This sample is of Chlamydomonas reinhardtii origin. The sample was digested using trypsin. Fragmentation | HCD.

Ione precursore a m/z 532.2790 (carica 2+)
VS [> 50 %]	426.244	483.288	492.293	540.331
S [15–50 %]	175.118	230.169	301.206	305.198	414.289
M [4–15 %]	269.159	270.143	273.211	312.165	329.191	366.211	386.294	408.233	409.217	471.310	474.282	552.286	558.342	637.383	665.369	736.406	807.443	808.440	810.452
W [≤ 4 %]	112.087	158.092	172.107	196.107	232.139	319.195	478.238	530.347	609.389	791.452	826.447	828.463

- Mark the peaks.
  y1 175.118
y2 232.139
y3 329.191
y4 426.244
b1 301.206
b2 414.289
b3 471.310
y1-17 158.092
y3-17 312.165
y4-18 408.233
y4-17 409.217
y6-98 552.286
y7-98 665.369
b4-98 540.331
b5-98 637.383
b7-98 791.452
a1 273.211
a2 386.294
prec-98^2+ 483.288
immonium R-17 112.087
intact tag 230.169

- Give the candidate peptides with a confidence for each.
  (tmt)-ALGS(ph)PPGR
Conf.: 99%